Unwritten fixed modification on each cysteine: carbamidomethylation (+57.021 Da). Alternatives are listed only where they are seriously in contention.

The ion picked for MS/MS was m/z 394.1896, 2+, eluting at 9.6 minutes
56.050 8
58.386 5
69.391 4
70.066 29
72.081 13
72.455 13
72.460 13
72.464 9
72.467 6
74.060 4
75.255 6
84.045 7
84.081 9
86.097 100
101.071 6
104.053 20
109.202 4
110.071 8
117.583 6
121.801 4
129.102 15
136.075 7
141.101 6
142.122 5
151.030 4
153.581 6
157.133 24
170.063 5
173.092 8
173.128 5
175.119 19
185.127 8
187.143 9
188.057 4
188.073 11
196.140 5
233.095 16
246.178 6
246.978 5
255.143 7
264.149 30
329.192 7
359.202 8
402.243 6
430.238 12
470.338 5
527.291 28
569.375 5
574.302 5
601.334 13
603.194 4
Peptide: MEPASPR
Est. probability: 95%
Modified residues: none; Molecular formula: C32H54N10O11S; Calculated monoisotopic mass: 786.3694 Da; Precursor error: -6.1 ppm; Share of listed intensity explained: 31%; Bond coverage: 4 of 6; Taxon: Nitrospira moscoviensis; Neutral mass: 786.365 Da; Order not shown by the fragments: M1-E2, S5-P6
Peak labels:
  70.066 Imm-P
  84.045 Imm-E-H2O
  104.053 Imm-M
  175.119 y_1
  233.095 a_2
  255.143 y_2-NH3
  264.149 y_5^2
  359.202 y_3
  430.238 y_4
  527.291 y_5

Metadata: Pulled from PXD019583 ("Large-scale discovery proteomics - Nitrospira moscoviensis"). Species sampled: Nitrospira moscoviensis. Sample details: run type: fraction series; strain: M-1; genome: NZ_CP011801.1; material: cells; medium: NOB mineral salts medium with nitrite; setting: membrane bioreactor, steady state; extract: soluble protein fraction, high pH reversed-phase fractionated; fraction: high pH fraction 8. Digested with trypsin. Instrument of acquisition: Q Exactive.